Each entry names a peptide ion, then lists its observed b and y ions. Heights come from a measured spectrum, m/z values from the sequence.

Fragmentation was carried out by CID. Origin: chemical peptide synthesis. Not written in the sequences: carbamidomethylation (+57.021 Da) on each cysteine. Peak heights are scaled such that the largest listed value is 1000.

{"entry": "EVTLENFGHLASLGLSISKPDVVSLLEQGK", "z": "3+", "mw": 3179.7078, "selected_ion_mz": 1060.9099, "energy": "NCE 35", "peaks": {"332.1928": [20, "y(3)+"],"443.2500": [40, "b(4)+"],"461.2354": [30, "y(4)+"],"572.2926": [30, "b(5)+"],"574.3195": [40, "y(5)+"],"592.8297": [20, "y(11)++"],"606.3064": [20, "b(11)++"],"649.8224": [30, "b(12)++"],"656.8772": [70, "y(12)++"],"687.4036": [50, "y(6)+"],"700.3932": [50, "y(13)++"],"706.3644": [30, "b(13)++"],"734.8752": [40, "b(14)++"],"756.9352": [40, "y(14)++"],"774.4356": [120, "y(7)+"],"791.4172": [30, "b(15)++"],"800.4512": [110, "y(15)++"],"833.4039": [40, "b(7)+"],"834.9332": [50, "b(16)++"],"856.9933": [40, "y(16)++"],"873.5040": [110, "y(8)+"],"885.5040": [120, "y(17)++"],"890.4254": [30, "b(8)+"],"891.4753": [20, "b(17)++"],"934.9913": [60, "b(18)++"],"942.0460": [50, "y(18)++"],"972.5724": [130, "y(9)+"],"985.5621": [220, "y(19)++"],"999.0388": [60, "b(19)++"],"1021.0806": [260, "y(20)++"],"1027.4844": [110, "b(9)+"],"1047.5652": [30, "b(20)++"],"1077.6227": [80, "y(21)++"],"1087.5994": [70, "y(10)+"],"1105.0786": [50, "b(21)++"],"1140.5684": [90, "b(10)+"],"1146.1521": [100, "y(22)++"],"1154.6128": [30, "b(22)++"],"1174.6628": [380, "y(23)++"],"1184.6521": [1000, "y(11)+"],"1204.1470": [50, "b(23)++"],"1211.6055": [120, "b(11)+"],"1247.6631": [30, "b(24)++"],"1248.1970": [260, "y(24)++"],"1298.6376": [100, "b(12)+"],"1304.2051": [70, "b(25)++"],"1305.2185": [480, "y(25)++"],"1312.7471": [140, "y(12)+"],"1360.7471": [120, "b(26)++"],"1369.7397": [310, "y(26)++"],"1399.7792": [190, "y(13)+"],"1411.7216": [80, "b(13)+"],"1425.2684": [80, "b(27)++"],"1426.2819": [270, "y(27)++"],"1468.7430": [60, "b(14)+"],"1476.8057": [190, "y(28)++"],"1489.2977": [100, "b(28)++"],"1512.8632": [40, "y(14)+"],"1517.8083": [50, "b(29)++"],"1526.3398": [30, "y(29)++"],"1581.8271": [100, "b(15)+"],"1599.8953": [30, "y(15)+"],"1668.8591": [30, "b(16)+"],"1781.9432": [50, "b(17)+"],"1868.9752": [30, "b(18)+"]}}

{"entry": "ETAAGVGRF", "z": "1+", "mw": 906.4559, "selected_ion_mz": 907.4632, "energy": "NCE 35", "peaks": {"379.2088": [37, "y(3)+"],"529.2617": [49, "b(6)+"],"535.2987": [37, "y(5)+"],"586.2831": [24, "b(7)+"],"606.3358": [49, "y(6)+"],"677.3729": [61, "y(7)+"],"742.3842": [598, "b(8)+"],"778.4206": [1000, "y(8)+"]}}

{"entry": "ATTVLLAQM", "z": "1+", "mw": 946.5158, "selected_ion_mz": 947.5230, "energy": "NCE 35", "peaks": {"349.1540": [10, "y(3)+"],"373.2082": [20, "b(4)+"],"462.2381": [80, "y(4)+"],"486.2922": [110, "b(5)+"],"575.3221": [110, "y(5)+"],"599.3763": [430, "b(6)+"],"670.4134": [860, "b(7)+"],"674.3906": [40, "y(6)+"],"775.4382": [20, "y(7)+"],"798.4720": [1000, "b(8)+"]}}

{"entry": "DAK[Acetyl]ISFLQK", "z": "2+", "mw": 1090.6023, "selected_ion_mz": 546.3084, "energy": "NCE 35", "peaks": {"187.0713": [20, "b(2)+"],"275.1714": [30, "y(2)+"],"357.1768": [970, "b(3)+"],"388.2554": [60, "y(3)+"],"453.2764": [740, "y(7)++"],"470.2609": [350, "b(4)+"],"488.7949": [60, "y(8)++"],"535.3239": [130, "y(4)+"],"557.2930": [40, "b(5)+"],"622.3559": [900, "y(5)+"],"704.3614": [20, "b(6)+"],"735.4399": [1000, "y(6)+"],"817.4454": [80, "b(7)+"],"905.5455": [80, "y(7)+"],"945.5040": [110, "b(8)+"]}}

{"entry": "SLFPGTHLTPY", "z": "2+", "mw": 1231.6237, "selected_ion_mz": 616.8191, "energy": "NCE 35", "peaks": {"201.1234": [50, "b(2)+"],"279.1339": [720, "y(2)+"],"348.1918": [150, "b(3)+"],"380.1816": [30, "y(3)+"],"443.2269": [90, "y(8)++"],"516.7611": [500, "y(9)++"],"526.2822": [60, "b(10)++"],"603.3137": [20, "b(6)+"],"630.3246": [10, "y(5)+"],"788.3937": [10, "y(7)+"],"853.4567": [30, "b(8)+"],"885.4465": [580, "y(8)+"],"954.5043": [1000, "b(9)+"],"1032.5149": [90, "y(9)+"]}}

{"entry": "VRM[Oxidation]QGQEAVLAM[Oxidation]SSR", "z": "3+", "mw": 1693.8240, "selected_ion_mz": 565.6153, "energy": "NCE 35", "peaks": {"175.1190": [68, "y(1)+"],"248.6128": [182, "y(4)++"],"256.1768": [23, "b(2)+"],"262.1510": [68, "y(2)+"],"266.1390": [45, "b(4)++"],"284.1314": [45, "y(5)++"],"340.6734": [91, "y(6)++"],"349.1830": [136, "y(3)+"],"358.6790": [23, "b(6)++"],"390.2076": [68, "y(7)++"],"403.2122": [68, "b(3)+"],"423.2003": [91, "b(7)++"],"425.7262": [23, "y(8)++"],"458.7189": [477, "b(8)++"],"490.2475": [68, "y(9)++"],"496.2184": [273, "y(4)+"],"508.2531": [1000, "b(9)++"],"531.2708": [114, "b(4)+"],"554.2768": [295, "y(10)++"],"582.7875": [68, "y(11)++"],"588.2922": [68, "b(5)+"],"600.3137": [295, "b(11)++"],"646.8168": [68, "y(12)++"],"673.8314": [136, "b(12)++"],"680.3396": [659, "y(6)+"],"716.3508": [68, "b(6)+"],"717.3474": [227, "b(13)++"],"760.8634": [227, "b(14)++"],"779.4080": [136, "y(7)+"],"798.3851": [45, "y(14)++"],"845.3934": [23, "b(7)+"],"850.4451": [45, "y(8)+"],"916.4305": [91, "b(8)+"],"1015.4990": [68, "b(9)+"]}}

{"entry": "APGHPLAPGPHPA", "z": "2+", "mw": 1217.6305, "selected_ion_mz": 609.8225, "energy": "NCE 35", "peaks": {"187.1077": [60, "y(2)+"],"226.1186": [50, "b(3)+"],"322.6794": [10, "b(7)++"],"324.1666": [10, "y(3)+"],"363.1775": [330, "b(4)+"],"371.2057": [60, "b(8)++"],"399.7165": [20, "b(9)++"],"421.2194": [40, "y(4)+"],"428.7374": [40, "y(9)++"],"448.2429": [10, "b(10)++"],"460.2303": [30, "b(5)+"],"478.2408": [90, "y(5)+"],"497.2669": [240, "y(10)++"],"516.7723": [550, "b(11)++"],"525.7776": [210, "y(11)++"],"565.2987": [180, "b(12)++"],"573.3143": [180, "b(6)+"],"574.3040": [360, "y(12)++"],"575.2936": [400, "y(6)+"],"644.3515": [190, "b(7)+"],"646.3307": [80, "y(7)+"],"741.4042": [20, "b(8)+"],"759.4148": [50, "y(8)+"],"798.4257": [120, "b(9)+"],"856.4676": [1000, "y(9)+"],"993.5265": [20, "y(10)+"],"1032.5374": [180, "b(11)+"],"1050.5480": [70, "y(11)+"]}}